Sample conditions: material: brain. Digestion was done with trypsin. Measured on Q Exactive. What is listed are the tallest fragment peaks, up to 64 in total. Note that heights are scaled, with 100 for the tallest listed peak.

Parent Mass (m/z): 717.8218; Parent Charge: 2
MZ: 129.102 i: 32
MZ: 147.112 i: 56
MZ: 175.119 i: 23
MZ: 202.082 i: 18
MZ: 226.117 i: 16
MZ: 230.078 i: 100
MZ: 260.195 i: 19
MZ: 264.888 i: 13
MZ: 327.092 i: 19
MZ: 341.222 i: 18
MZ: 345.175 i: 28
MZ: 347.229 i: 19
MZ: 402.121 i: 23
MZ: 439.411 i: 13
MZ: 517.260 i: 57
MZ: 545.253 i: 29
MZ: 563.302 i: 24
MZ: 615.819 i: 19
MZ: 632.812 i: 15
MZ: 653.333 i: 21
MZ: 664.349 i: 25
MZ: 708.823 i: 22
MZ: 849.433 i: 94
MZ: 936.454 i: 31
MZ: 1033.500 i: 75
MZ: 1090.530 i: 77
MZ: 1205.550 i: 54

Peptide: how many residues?
It contains 14 residues.

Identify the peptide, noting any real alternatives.
1. NDDGPSGQTSESLK | very strong

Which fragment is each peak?
y1 147.11, y2 260.20, y3 347.23, y5 563.30, y6 664.35, y8 849.43, y9 936.45, y10 1033.50, y10++ 517.26, y11 1090.53, y12 1205.55, b2 230.08, b4 402.12, y1-H2O 129.10, b3-H2O 327.09, a2 202.08, precursor-H2O++ 708.82

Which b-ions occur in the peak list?
b2 and b4.

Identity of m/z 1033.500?
The peak at m/z 1033.500 is y10: the last 10 residues (PSGQTSESLK), charge 1+.

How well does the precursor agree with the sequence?
From the calculated m/z, 717.8208, an error of +1.4 ppm follows.